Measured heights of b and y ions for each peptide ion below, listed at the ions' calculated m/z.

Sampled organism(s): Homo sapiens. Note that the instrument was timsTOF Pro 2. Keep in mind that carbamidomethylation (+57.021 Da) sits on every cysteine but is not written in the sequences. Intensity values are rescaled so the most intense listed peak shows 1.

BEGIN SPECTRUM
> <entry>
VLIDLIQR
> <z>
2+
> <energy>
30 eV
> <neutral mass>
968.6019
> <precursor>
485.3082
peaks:
303.178   0.135 [y2] | 416.262   0.061 [y3] | 441.271   0.068 [b4] |
529.346   1.000 [y4] | 644.373   0.583 [y5] | 757.457   0.785 [y6] |
870.541   0.656 [y7]
END SPECTRUM

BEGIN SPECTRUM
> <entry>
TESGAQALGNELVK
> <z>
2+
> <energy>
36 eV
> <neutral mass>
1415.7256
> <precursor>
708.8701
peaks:
231.098   1.000 [b2] | 246.181   0.623 [y2] | 359.265   0.319 [y3] |
375.151   0.725 [b4] | 446.188   0.304 [b5] | 488.308   0.638 [y4] |
574.247   0.188 [b6] | 602.351   0.174 [y5] | 645.284   0.739 [b7] |
659.372   0.957 [y6] | 758.368   0.725 [b8] | 772.456   0.145 [y7] |
843.493   0.594 [y8] | 971.552   0.855 [y9] | 1042.589   0.536 [y10] |
1058.475   0.406 [b11] | 1099.611   0.855 [y11] | 1186.643   0.507 [y12]
END SPECTRUM

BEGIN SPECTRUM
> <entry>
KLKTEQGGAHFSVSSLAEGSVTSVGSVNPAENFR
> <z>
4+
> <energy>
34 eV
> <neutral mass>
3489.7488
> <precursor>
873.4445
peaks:
322.187   0.653 [y2] | 367.185   0.639 [y6++] | 424.206   0.528 [y7++] |
436.230   0.417 [y3] | 565.273   0.403 [y4] | 595.302   0.569 [y11++] |
599.322   0.375 [b11++] | 600.372   0.181 [b5] | 636.310   0.750 [y5] |
638.818   0.139 [y12++] | 689.341   1.000 [y13++] | 733.363   0.139 [y6] |
779.405   0.514 [b15++] | 835.947   0.681 [b16++] | 847.406   0.806 [y7] |
871.465   0.333 [b17++] | 935.987   0.736 [b18++] | 946.474   0.292 [y8] |
964.497   0.139 [b19++] | 1008.013   0.361 [b20++] | 1033.506   0.667 [y9] |
1090.528   0.611 [y10] | 1276.628   0.139 [y12] | 1377.676   0.292 [y13] |
1379.704   0.292 [b28++]
END SPECTRUM

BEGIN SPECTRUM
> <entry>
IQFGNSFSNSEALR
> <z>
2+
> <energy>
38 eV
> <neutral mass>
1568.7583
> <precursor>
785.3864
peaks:
242.150   0.881 [b2] | 359.240   0.688 [y3] | 389.218   0.752 [b3] |
446.240   0.523 [b4] | 488.283   0.101 [y4] | 560.283   0.257 [b5] |
575.315   0.119 [y5] | 647.315   0.725 [b6] | 689.358   0.734 [y6] |
776.390   0.257 [y7] | 794.383   0.110 [b7] | 923.458   0.578 [y8] |
1010.490   0.459 [y9] | 1124.533   0.092 [y10] | 1181.555   0.734 [y11] |
1328.623   1.000 [y12] | 1456.682   0.092 [y13]
END SPECTRUM

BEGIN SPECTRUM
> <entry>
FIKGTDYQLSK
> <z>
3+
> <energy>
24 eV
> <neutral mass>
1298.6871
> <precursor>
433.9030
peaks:
234.145   0.600 [y2] | 261.160   0.208 [b2] | 331.679   0.456 [b6++] |
347.229   0.288 [y3] | 377.193   1.000 [y6++] | 446.276   0.096 [b4] |
475.287   0.632 [y4] | 520.275   0.400 [y9++] | 547.324   0.184 [b5] |
576.817   0.192 [y10++] | 638.351   0.296 [y5] | 662.351   0.552 [b6] |
753.378   0.080 [y6] | 911.447   0.368 [y8]
END SPECTRUM

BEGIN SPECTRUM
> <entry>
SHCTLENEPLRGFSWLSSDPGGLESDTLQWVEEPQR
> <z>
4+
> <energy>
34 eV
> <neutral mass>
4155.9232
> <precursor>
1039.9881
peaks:
303.178   0.372 [y2] | 400.230   1.000 [y3] | 472.235   0.149 [y7++] |
529.273   0.561 [y4] | 536.265   0.196 [y8++] | 592.807   0.344 [y9++] |
658.315   0.358 [y5] | 757.384   0.406 [y6] | 771.362   0.311 [b13++] |
943.463   0.236 [y7] | 964.460   0.338 [b16++] | 970.971   0.142 [y17++] |
1051.492   0.074 [b18++] | 1071.522   0.095 [y8] | 1109.005   0.149 [b19++] |
1115.517   0.669 [y20++] | 1184.606   0.209 [y9] | 1186.042   0.074 [b21++] |
1285.654   0.074 [y10] | 1400.680   0.068 [y11] | 1487.170   0.426 [b27++] |
1488.710   0.088 [y26++] | 1541.717   0.209 [b13] | 1543.712   0.561 [b28++] |
1607.741   0.331 [b29++] | 1616.755   0.142 [y13]
END SPECTRUM

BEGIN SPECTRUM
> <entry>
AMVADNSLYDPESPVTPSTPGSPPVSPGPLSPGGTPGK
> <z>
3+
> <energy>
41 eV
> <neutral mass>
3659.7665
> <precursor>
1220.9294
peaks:
301.187   0.581 [y3] | 402.235   0.716 [y4] | 455.753   1.000 [y10++] |
488.217   0.797 [b5] | 532.790   0.743 [y12++] | 576.306   0.311 [y13++] |
613.330   0.135 [y7] | 722.893   0.878 [y16++] | 766.409   0.324 [y17++] |
843.446   0.716 [y19++] | 893.970   0.771 [y20++] | 965.440   0.905 [b9] |
986.013   0.311 [y22++] | 1036.537   0.608 [y23++] | 1080.467   0.162 [b10] |
1151.605   0.392 [y13] | 1291.161   0.459 [y28++] | 1306.562   0.635 [b12] |
1348.674   0.176 [y29++] | 1393.594   0.338 [b13] | 1444.779   0.324 [y16] |
1589.715   0.149 [b15] | 1690.763   0.608 [b16]
END SPECTRUM

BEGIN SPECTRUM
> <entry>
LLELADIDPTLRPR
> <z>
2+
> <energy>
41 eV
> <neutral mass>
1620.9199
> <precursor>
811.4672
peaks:
227.175   1.000 [b2] | 272.172   0.820 [y2] | 356.218   0.983 [b3] |
469.302   0.361 [b4] | 540.339   0.836 [b5] | 655.366   0.787 [b6] |
739.457   0.656 [y6] | 854.484   0.705 [y7] | 1350.763   0.164 [b12]
END SPECTRUM

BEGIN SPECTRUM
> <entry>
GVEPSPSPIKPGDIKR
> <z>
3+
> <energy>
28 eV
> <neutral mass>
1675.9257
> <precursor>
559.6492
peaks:
303.214   0.098 [y2] | 343.203   0.473 [y6++] | 416.298   0.402 [y3] |
512.319   0.607 [y9++] | 555.835   0.259 [y10++] | 567.277   0.544 [b6] |
604.362   0.581 [y11++] | 647.878   0.518 [y12++] | 685.399   0.179 [y6] |
696.404   0.402 [y13++] | 760.925   1.000 [y14++] | 813.494   0.089 [y7] |
1023.631   0.188 [y9] | 1110.663   0.581 [y10] | 1207.716   0.098 [y11] |
1294.748   0.188 [y12]
END SPECTRUM